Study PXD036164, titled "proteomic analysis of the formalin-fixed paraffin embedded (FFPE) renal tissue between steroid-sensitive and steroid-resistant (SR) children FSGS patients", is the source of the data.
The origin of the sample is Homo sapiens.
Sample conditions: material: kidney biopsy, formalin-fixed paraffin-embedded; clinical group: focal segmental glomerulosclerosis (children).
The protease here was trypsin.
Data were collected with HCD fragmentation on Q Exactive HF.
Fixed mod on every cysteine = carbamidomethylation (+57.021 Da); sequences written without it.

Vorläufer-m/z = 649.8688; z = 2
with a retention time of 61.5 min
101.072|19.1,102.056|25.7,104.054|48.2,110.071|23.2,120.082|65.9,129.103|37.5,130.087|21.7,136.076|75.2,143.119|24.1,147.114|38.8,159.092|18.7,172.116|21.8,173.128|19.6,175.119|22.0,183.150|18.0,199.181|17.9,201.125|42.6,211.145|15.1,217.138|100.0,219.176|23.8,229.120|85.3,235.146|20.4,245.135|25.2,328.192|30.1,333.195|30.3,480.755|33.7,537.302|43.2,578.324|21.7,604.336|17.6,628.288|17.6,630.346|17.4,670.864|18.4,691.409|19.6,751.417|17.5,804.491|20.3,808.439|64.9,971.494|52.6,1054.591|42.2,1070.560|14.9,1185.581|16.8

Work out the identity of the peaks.
104.054  M immonium
120.082  F immonium
129.103  y1-18
130.087  y1-17
136.076  Y immonium
147.114  y1
217.138  a2
245.135  b2
578.324  y5
691.409  y6
804.491  y7
1054.591  y9

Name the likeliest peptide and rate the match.
1. MLSYLINGFIK, 99%